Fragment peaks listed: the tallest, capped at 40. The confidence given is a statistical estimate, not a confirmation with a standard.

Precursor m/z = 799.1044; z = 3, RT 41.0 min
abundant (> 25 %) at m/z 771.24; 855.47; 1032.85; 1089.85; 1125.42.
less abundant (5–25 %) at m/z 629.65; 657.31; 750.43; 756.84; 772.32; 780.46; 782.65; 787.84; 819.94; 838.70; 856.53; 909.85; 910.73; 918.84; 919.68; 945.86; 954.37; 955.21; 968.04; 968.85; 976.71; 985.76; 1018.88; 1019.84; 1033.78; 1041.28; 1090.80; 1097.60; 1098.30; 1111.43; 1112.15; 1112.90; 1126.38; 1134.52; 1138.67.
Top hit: ALLEIYERLRPGEPPTVENAK
Assignment confidence: almost certain, 99%
Explained intensity: 56%
Bonds covered: 10 of 20
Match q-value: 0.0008
From protein: DNA-directed RNA polymerase subunit beta (rpoB, P37870)
Residues: 232-252
Observed mass: 2394.291 Da
Order taken from the database: A1-E4, I5-E7, R8-R10, P11-E13, P15-T16
Fragment matches: 629.65 is b_10++, 657.31 is y_17+++, 771.24 is b_13++, 782.65 is y_14++, 819.94 is b_14++, 855.47 is y_8, 856.53 is y_8 M+1, 918.84 is b_16++, 968.04 is b_17++, 1032.85 is b_18++, 1089.85 is b_19++, 1125.42 is b_20++, 1138.67 is y_11

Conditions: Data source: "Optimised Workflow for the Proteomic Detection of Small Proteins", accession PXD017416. The sample was obtained from Bacillus subtilis subsp. subtilis str. 168. Conditions of this sample: strain: 168 trp+; material: cells (intracellular proteins); extract: Lys-C digest; method: LTQ Orbitrap Elite, CID. Fragmentation method: CID. Low-resolution MS/MS; allow 0.5 m/z on fragment masses.